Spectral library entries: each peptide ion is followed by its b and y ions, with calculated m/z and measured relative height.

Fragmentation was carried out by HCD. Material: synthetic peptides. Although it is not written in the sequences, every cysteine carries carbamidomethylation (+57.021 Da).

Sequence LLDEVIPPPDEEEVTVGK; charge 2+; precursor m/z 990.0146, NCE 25
147.113/1 [y1] 204.134/2 [y2] 227.175/2 [b2] 303.203/1 [y3]
342.202/6 [b3] 404.250/1 [y4] 471.245/9 [b4] 503.319/1 [y5]
551.767/1 [y10^2] 570.313/53 [b5] 600.293/1 [y11^2] 632.361/1 [y6]
648.820/17 [y12^2] 683.397/27 [b6] 705.362/3 [y13^2] 761.404/1 [y7]
780.450/2 [b7] 877.503/1 [b8] 890.447/1 [y8] 1005.474/1 [y9]
1102.526/2 [y10] 1199.579/6 [y11] 1296.632/100 [y12] 1409.716/7 [y13]
1508.784/1 [y14] 1575.779/1 [b14] 1775.895/1 [b16]

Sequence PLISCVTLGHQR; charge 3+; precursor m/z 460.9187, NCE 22
175.119/2 [y1] 211.144/26 [b2] 220.622/3 [y3^2] 249.133/3 [y4^2]
303.178/2 [y2] 305.675/4 [y5^2] 324.228/6 [b3] 356.198/5 [y6^2]
405.733/1 [y7^2] 411.260/1 [b4] 440.236/6 [y3] 485.748/5 [y8^2]
497.258/24 [y4] 529.264/35 [y9^2] 539.789/3 [b10^2] 571.291/7 [b5]
585.806/100 [y10^2] 610.342/13 [y5] 642.348/31 [y11^2] 670.359/4 [b6]
711.390/12 [y6] 771.407/5 [b7] 1057.521/2 [y9]

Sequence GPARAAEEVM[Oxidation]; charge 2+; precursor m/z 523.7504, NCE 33
155.081/3 [b2] 166.053/100 [y1] 226.119/1 [b3] 265.122/18 [y2]
327.172/2 [b7^2] 382.220/3 [b4] 391.693/8 [b8^2] 441.227/4 [b9^2]
453.257/3 [b5] 653.337/15 [b7] 782.379/65 [b8] 881.448/69 [b9]

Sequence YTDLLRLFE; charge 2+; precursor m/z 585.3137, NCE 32
148.060/8 [y1] 265.118/16 [b2] 295.129/7 [y2] 380.145/13 [b3]
381.711/3 [b6^2] 395.745/1 [y6^2] 408.213/1 [y3] 438.253/1 [b7^2]
493.229/2 [b4] 564.314/17 [y4] 606.313/1 [b5] 677.398/33 [y5]
762.414/10 [b6] 790.482/32 [y6] 875.499/9 [b7] 905.509/100 [y7]
1006.557/45 [y8] 1022.567/5 [b8]